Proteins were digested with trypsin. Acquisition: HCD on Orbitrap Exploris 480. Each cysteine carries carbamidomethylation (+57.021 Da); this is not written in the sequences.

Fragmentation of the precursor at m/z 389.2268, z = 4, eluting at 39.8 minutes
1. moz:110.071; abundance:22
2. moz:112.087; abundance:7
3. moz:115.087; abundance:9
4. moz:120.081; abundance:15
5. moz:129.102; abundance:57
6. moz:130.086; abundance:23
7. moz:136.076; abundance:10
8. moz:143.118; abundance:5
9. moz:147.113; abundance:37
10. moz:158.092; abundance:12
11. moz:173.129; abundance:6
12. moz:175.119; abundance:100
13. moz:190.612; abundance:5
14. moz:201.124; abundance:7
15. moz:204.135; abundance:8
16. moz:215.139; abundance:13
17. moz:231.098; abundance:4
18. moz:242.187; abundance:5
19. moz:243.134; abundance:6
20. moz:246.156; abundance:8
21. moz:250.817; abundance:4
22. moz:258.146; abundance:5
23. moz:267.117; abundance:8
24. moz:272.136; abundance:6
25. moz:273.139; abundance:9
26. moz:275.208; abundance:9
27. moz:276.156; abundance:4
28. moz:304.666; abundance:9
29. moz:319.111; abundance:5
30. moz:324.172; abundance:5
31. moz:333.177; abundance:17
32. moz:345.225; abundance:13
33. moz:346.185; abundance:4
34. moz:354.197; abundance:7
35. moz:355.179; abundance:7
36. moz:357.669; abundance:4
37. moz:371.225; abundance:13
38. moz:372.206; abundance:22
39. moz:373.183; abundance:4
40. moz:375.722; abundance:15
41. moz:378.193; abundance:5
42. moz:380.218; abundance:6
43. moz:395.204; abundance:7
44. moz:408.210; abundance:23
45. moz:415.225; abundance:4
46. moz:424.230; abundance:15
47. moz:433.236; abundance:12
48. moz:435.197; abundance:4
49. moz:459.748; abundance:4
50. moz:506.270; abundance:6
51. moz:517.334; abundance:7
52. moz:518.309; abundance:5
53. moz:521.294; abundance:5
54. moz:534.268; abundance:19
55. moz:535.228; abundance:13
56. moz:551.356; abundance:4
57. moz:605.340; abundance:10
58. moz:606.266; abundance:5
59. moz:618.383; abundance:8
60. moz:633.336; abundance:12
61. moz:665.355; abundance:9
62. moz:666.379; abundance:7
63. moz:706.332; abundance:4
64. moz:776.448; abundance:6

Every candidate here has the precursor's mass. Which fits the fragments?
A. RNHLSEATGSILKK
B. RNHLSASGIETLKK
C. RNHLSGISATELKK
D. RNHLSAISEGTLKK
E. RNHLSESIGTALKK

Option: C; peptide: RNHLSGISATELKK.

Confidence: fairly high
Marked peaks:
147.11 → y1
275.21 → y2
517.33 → y4
618.38 → y5
776.45 → y7
408.21 → b3
521.29 → b4
304.67 → b5²⁺
333.18 → b6²⁺
433.24 → b8²⁺
129.10 → y1-H2O
130.09 → y1-NH3
324.17 → b6-H2O²⁺
424.23 → b8-H2O²⁺
459.75 → b9-H2O²⁺
380.22 → a3
258.15 → LSG internal
395.20 → HLSG internal
110.07 → imm. H
112.09 → imm. R-NH3